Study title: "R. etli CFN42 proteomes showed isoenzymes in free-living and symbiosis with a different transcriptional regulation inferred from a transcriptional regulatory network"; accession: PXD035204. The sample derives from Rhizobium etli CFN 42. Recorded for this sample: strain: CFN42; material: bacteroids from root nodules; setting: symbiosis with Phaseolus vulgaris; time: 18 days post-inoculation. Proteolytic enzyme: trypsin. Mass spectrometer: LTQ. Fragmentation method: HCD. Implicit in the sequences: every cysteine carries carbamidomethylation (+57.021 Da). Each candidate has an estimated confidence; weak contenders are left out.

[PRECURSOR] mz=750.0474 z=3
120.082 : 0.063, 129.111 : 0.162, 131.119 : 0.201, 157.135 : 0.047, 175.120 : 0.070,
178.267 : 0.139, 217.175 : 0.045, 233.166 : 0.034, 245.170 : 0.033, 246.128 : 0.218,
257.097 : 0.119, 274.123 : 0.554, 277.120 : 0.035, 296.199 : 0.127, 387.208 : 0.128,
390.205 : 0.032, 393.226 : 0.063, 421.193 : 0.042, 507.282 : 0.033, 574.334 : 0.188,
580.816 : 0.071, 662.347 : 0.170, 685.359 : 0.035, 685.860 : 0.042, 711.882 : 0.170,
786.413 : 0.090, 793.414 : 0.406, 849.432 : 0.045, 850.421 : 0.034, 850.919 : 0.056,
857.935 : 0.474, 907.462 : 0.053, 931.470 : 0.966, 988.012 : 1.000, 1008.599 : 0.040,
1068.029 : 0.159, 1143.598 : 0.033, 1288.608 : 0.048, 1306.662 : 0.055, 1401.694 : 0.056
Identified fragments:
imm F 120.082
y1 175.120
a2 246.128
b2 274.123
internal-FE 277.120
b3 387.208
internal-LFE 390.205
internal-CLF 421.193
y10^2 507.282
y6 574.334
y11^2 580.816
y12^2 662.347
y13^2 711.882
y8 786.413
y14^2 793.414
y15^2 857.935
y16^2 931.470
y17^2 988.012
y18^2 1068.029
y11-17 1143.598
b10-18 1288.608
y12-17 1306.662
Top hit: LCLFEYVYFARPDSVVGGR (confidence 0.99)
Modifications: only the fixed ones | Chemical formula: C104H154N26O28S | Precursor error: +2.5 ppm | Bond coverage: 12 of 18 | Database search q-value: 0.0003 | Protein match: Amidophosphoribosyltransferase (purF, P77935) | Position in protein: 261-279 | Residues the ladder does not order: A10-R11, P12-D13, S14-G18